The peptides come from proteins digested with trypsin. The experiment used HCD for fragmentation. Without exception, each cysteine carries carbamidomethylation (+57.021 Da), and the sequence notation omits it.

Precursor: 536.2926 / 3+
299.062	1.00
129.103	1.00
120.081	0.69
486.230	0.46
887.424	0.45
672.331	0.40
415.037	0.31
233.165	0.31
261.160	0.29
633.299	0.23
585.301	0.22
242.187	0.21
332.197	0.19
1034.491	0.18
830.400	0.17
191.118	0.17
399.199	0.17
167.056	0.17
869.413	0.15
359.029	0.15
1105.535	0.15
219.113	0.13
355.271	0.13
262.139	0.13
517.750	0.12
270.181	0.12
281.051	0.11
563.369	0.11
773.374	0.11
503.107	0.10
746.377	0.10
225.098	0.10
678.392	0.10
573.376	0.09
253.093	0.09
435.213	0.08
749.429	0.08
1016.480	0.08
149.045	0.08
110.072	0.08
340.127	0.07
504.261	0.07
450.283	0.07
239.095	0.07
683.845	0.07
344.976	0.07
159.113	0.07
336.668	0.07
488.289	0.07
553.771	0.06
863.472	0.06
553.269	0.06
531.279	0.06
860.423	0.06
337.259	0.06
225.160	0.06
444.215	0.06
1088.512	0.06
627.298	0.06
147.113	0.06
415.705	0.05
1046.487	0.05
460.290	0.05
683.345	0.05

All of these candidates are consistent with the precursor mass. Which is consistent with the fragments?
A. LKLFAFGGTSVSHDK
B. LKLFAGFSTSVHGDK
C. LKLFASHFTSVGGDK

Answer: A
The number of matched b and y ions is 20 for A, 12 for B and 10 for C.

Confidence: confident
Assignments: 110.072 = imm H, 120.081 = imm F, 129.103 = y1-H2O+, 147.113 = y1+, 191.118 = internal FA-CO, 219.113 = internal FA, 225.098 = internal SH, 225.160 = b2-NH3+, 233.165 = internal LF-CO, 242.187 = b2+, 253.093 = internal HD, 261.160 = internal LF, 262.139 = y2+, 332.197 = internal LFA, 336.668 = y6++, 337.259 = b3-H2O+, 340.127 = internal SHD, 355.271 = b3+, 399.199 = y3+, 415.705 = y8++, 435.213 = y9-H2O++, 444.215 = y9++, 460.290 = internal KLFA, 486.230 = y4+, 517.750 = y10++, 553.269 = y11++, 553.771 = y11++ isotope, 573.376 = b5+, 585.301 = y5+, 672.331 = y6+, 683.345 = y13++, 683.845 = y13++ isotope, 773.374 = y7+, 830.400 = y8+, 869.413 = y9-H2O+, 887.424 = y9+, 1016.480 = y10-H2O+, 1034.491 = y10+, 1088.512 = y11-NH3+, 1105.535 = y11+